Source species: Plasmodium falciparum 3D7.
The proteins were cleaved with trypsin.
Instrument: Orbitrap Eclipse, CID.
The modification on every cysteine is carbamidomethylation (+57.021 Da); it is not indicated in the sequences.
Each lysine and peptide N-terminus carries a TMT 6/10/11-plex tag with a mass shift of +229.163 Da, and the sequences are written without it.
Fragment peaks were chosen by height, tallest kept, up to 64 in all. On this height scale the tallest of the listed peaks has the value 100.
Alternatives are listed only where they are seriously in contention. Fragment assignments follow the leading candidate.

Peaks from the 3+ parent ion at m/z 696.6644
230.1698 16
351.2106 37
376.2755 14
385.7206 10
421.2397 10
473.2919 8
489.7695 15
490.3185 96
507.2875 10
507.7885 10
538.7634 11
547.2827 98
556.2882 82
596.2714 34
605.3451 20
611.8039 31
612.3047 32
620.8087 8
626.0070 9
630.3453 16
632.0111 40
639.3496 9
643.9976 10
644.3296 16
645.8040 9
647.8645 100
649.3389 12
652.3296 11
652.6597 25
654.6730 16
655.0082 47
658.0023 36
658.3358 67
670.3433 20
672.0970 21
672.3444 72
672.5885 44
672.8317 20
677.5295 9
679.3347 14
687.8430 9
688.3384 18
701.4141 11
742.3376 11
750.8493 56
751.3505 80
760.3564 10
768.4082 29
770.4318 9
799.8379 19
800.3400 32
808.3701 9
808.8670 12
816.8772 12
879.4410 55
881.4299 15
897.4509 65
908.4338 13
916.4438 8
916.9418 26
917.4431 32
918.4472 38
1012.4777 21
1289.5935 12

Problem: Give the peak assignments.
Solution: y_1 at 376.2755, y_2 at 490.3185, y_3 at 605.3451, y_4 at 768.4082, y_5 at 897.4509, y_6 at 1012.4777, b_4 at 701.4141, b_4^2 at 351.2106, b_7^2 at 538.7634, b_8^2 at 596.2714, b_11^2 at 799.8379, y_2-17 at 473.2919, y_5-18 at 879.4410, y_9-98 at 1289.5935, b_5-98 at 770.4318, b_5-98^2 at 385.7206, b_6-98^2 at 421.2397, b_7-98^2 at 489.7695, b_8-98^2 at 547.2827, b_9-98^2 at 611.8039, b_11-98^2 at 750.8493, cleaved tag at 230.1698, b_9-98^2 isotope at 612.3047, b_11-98^2 isotope at 751.3505, b_11^2 isotope at 800.3400

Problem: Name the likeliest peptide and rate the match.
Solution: ISRDS[+79.9663]AHDEYDNK
Match confidence: near certain, 99%

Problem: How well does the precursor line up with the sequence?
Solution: The calculated m/z is 696.6648, so the error is -0.6 ppm.

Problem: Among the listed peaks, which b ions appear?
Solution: b4, b7, b8 and b11.

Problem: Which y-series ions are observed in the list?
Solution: y1, y2, y3, y4, y5 and y6.